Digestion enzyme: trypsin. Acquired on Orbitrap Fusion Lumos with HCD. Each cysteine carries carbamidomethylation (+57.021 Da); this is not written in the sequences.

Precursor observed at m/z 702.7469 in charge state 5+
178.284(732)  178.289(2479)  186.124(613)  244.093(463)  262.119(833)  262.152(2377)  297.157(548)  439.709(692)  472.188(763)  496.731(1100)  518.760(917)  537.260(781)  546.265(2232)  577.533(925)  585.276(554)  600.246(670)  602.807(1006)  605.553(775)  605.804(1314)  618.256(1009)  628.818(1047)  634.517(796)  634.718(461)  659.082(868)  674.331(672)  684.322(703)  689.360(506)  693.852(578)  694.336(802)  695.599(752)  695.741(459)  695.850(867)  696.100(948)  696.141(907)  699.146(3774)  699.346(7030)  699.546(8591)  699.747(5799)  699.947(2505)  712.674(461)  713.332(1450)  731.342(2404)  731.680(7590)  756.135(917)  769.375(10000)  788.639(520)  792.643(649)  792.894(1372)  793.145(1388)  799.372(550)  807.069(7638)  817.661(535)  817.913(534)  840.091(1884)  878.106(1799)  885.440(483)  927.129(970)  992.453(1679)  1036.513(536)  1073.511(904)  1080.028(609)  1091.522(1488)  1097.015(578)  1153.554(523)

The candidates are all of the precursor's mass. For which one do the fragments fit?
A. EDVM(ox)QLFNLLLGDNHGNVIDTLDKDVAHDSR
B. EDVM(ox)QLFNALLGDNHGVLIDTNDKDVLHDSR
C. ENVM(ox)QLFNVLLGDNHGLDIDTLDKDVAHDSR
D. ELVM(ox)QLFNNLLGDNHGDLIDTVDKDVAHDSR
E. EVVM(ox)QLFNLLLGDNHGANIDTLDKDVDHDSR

Answer: C (ENVM(ox)QLFNVLLGDNHGLDIDTLDKDVAHDSR). Tally of matched b and y ions: 4 for A, 1 for B, 20 for C, 3 for D and 1 for E.

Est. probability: 0.99
Labelled peaks: b2 = 244.09, int(FN) = 262.12, y2 = 262.15, b4-H2O = 472.19, y5 = 585.28, b5-H2O = 600.25, b5 = 618.26, y11^2 = 628.82, y18^3 = 674.33, precursor-H2O^5 = 699.15, precursor-NH3^5 = 699.35, precursor-NH3^5 isotope = 699.55, precursor-NH3^5 2nd isotope = 699.75, precursor-NH3^5 3rd isotope = 699.95, y19^3 = 712.67, b6-H2O = 713.33, b6 = 731.34, y20^3 = 731.68, y21^3 = 769.38, y7 = 799.37, y22^3 = 807.07, y23^3 = 840.09, y24^3 = 878.11, y16^2 = 885.44, y25^3 = 927.13, b8 = 992.45, b9-H2O = 1073.51, b9 = 1091.52, y20^2 = 1097.02, y21^2 = 1153.55